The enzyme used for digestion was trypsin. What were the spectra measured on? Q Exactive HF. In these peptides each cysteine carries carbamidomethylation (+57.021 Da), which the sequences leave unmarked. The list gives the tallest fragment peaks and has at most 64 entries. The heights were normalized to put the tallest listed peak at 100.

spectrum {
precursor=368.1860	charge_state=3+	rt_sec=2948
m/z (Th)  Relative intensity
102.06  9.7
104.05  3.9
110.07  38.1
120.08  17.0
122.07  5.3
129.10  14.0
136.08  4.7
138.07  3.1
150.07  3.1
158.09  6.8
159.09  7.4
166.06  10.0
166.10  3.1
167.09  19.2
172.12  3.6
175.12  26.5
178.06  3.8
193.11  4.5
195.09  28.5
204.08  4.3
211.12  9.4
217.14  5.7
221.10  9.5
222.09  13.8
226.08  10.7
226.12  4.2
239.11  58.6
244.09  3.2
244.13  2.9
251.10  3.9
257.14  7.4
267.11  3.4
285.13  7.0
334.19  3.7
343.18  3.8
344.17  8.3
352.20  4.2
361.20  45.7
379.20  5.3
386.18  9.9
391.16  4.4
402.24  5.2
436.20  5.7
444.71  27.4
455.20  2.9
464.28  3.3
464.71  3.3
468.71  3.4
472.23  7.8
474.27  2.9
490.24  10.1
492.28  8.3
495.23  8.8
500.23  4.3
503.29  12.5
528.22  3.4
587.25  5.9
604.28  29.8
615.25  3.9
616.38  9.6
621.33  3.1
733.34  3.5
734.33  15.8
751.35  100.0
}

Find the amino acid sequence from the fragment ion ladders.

Precursor (3+) at m/z 368.1860: neutral mass 1101.536 Da.

We read the y series from the C-terminus, starting from water plus a proton (19.018):
y1 175.12: +156.10 = R
y2 361.20: +186.08 = W
y3 490.24: +129.04 = E
y4 604.28: +114.04 = N
y5 751.35: +147.07 = F
Delta (MH+ - last y): 351.19 = a stretch that the mass alone does not identify

So far the sequence reads (351.19 Da)FNEWR, with masses in place of the unread parts.

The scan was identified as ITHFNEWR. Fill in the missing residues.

- ITH: calculated 351.191, observed 351.19
The peptide's calculated mass is 1101.536 Da.

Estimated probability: 99%
Labelled peaks: {"102.06": "imm. E", "110.07": "imm. H", "120.08": "imm. F", "158.09": "y1-NH3", "159.09": "imm. W", "175.12": "y1", "211.12": "int TH-CO", "221.10": "int TH-H2O", "226.08": "int NE-H2O", "239.11": "int TH", "244.09": "int NE", "257.14": "int HF-CO", "285.13": "int HF", "334.19": "b3-H2O", "344.17": "y2-NH3", "352.20": "b3", "361.20": "y2", "386.18": "int THF", "391.16": "int FNE", "436.20": "y6-NH3++", "444.71": "y6++", "472.23": "y3-H2O", "490.24": "y3", "495.23": "y7++", "500.23": "int THFN", "528.22": "int HFNE", "587.25": "y4-NH3", "604.28": "y4", "733.34": "y5-H2O", "734.33": "y5-NH3", "751.35": "y5"}